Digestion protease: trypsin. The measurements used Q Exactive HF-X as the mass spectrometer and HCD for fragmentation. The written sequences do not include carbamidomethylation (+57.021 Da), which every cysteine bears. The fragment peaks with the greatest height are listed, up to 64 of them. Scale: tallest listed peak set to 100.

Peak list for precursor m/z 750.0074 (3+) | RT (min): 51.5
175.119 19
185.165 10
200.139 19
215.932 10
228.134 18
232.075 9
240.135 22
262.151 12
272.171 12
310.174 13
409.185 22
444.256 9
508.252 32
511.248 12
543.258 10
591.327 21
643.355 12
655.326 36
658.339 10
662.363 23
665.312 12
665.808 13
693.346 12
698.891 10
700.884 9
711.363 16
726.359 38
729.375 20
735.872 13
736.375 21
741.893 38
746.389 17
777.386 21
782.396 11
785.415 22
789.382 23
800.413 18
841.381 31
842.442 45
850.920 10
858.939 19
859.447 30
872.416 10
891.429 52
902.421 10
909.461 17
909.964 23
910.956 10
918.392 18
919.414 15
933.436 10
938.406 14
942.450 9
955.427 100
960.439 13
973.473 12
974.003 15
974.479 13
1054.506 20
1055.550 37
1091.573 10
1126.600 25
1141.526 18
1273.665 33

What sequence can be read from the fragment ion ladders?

Given a precursor m/z of 750.0074 and a charge of 3+, the neutral mass equals 2247.000 Da.

y ions: C-terminus first, starting mass water plus a proton (19.018):
y1 175.119: +156.101 = R
y2 262.151: +87.032 = S
y3 409.185: +147.034 = M(+15.99)
y4 508.252: +99.067 = V
y5 655.326: +147.074 = F
y6 726.359: +71.033 = A
y7 841.381: +115.022 = D
y8 955.427: +114.046 = N
y9 1054.506: +99.079 = V
y10 1141.526: +87.020 = S
Final y -> MH+: 1106.48 = an unread stretch

b ions in order from the N-terminus, measured from a proton (1.007):
b(n) 729.375: +728.368 = an unread stretch
b(n) 800.413: +71.038 = A
b(n) 960.439: +160.026 = C(+57.02)

Between the cleavages of b 960.439 and y 1141.526, by the precursor mass: 147.05 = M(+15.99)

From these steps alone: [728.368]ACM(ox)SVNDAFVM(ox)SR.

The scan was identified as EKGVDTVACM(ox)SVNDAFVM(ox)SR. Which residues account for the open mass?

728.368 = EKGVDTV (calculated 728.370)
Its calculated mass is 2246.997 Da, and the precursor gives 2247.000.

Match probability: 0.99
Explained peaks: 175.12 = y_1; 240.14 = b_2-18; 262.15 = y_2; 409.19 = y_3; 444.26 = y_4-64; 508.25 = y_4; 511.25 = b_5-18; 591.33 = y_5-64; 655.33 = y_5; 662.36 = y_6-64; 711.36 = b_7-18; 726.36 = y_6; 729.38 = b_7; 777.39 = y_7-64; 782.40 = b_8-18; 800.41 = b_8; 841.38 = y_7; 891.43 = y_8-64; 938.41 = y_8-17; 955.43 = y_8; 960.44 = b_9; 1054.51 = y_9; 1141.53 = y_10
Probable co-eluting peptide: QVFAGGVGGSNAALPR, charge 2, m/z 750.90; its peaks: 228.13 = b_2; 272.17 = y_2; 842.44 = y_9; 1055.55 = y_12; 1126.60 = y_13; 1273.67 = y_14